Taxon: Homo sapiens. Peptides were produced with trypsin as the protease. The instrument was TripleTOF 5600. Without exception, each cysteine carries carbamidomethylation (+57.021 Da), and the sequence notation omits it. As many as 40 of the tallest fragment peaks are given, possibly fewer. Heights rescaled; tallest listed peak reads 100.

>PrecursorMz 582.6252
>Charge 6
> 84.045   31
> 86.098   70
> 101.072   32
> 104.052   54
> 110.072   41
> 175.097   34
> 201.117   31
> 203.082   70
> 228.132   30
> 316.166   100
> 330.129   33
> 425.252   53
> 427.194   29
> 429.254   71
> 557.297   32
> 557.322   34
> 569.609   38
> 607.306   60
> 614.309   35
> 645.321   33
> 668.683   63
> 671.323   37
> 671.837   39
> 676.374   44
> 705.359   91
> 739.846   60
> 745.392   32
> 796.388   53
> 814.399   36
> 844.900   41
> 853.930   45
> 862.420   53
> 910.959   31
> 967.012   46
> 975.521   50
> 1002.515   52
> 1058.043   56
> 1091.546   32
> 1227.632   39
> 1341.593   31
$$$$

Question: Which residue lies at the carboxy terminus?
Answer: Arginine (R)

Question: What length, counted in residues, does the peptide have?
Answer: 31 amino acid residues.

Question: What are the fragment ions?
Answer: [(676.374, "y5"), (862.420, "y7"), (975.521, "y8"), (614.309, "y10++"), (671.323, "y11++"), (739.846, "y12++"), (796.388, "y13++"), (569.609, "y14+++"), (607.306, "y15+++"), (967.012, "y16++"), (1002.515, "y17++"), (668.683, "y17+++"), (203.082, "b2"), (316.166, "b3"), (429.254, "b4"), (557.322, "b5"), (844.900, "y14-H2O++"), (1058.043, "y18-NH3++"), (814.399, "b8-H2O"), (330.129, "int. EEA"), (84.045, "immonium E-H2O"), (86.098, "immonium L/I"), (101.072, "immonium Q"), (104.052, "immonium M"), (110.072, "immonium H")]

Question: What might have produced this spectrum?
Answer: MALIQMGSVEEAVQALIDLHNHDLGENHHLR
P(correct): 99%
Other candidates: none close

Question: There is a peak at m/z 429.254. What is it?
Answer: What appears at m/z 429.254 is b4, namely the first 4 residues (MALI), charge 1+.